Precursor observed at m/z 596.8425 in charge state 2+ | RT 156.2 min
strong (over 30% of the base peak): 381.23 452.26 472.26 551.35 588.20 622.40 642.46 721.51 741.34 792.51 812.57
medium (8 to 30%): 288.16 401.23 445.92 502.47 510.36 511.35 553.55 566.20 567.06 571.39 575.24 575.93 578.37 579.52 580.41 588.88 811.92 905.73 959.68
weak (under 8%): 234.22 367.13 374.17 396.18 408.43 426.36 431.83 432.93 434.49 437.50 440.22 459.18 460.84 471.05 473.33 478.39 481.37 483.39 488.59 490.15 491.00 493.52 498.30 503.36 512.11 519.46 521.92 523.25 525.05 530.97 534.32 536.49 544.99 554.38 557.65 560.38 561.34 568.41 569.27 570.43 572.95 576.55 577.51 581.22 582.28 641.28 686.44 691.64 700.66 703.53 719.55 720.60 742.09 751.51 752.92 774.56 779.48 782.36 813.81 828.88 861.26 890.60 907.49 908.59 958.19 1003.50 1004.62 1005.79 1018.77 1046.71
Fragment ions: y2 at 234.22; b2 at 288.16; y3 at 381.23; b3 at 401.23; y4 at 452.26; b4 at 472.26; b4 isotope at 473.33; y5-NH3 at 534.32; y5 at 551.35; b5 at 571.39; precursor-H2O 2+ at 588.20; y6 at 622.40; b6 at 642.46; y7 at 721.51; b7 at 741.34; y8-H2O at 774.56; y8 at 792.51; b8 at 812.57; y9 at 905.73; b9 at 959.68; y10 at 1018.77; b10 at 1046.71
Candidates, best first:
- [Carbamyl]-MILAVAVAFSK, 0.90
Mods: carbamylation on the N-terminus; Molecular formula: C55H93N13O14S; Calculated monoisotopic mass: 1191.6686 Da; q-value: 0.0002; Protein's organism: Bacillus subtilis; Residues the ladder does not order: none

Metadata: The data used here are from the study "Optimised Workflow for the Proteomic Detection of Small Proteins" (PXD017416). The sample comes from Bacillus subtilis subsp. subtilis str. 168. Sample conditions: strain: 168 trp+; material: cells; extract: Lys-C digest; method: LTQ Orbitrap Elite, CID. Fragmentation method: CID. Fragment m/z values are accurate only to about 0.5.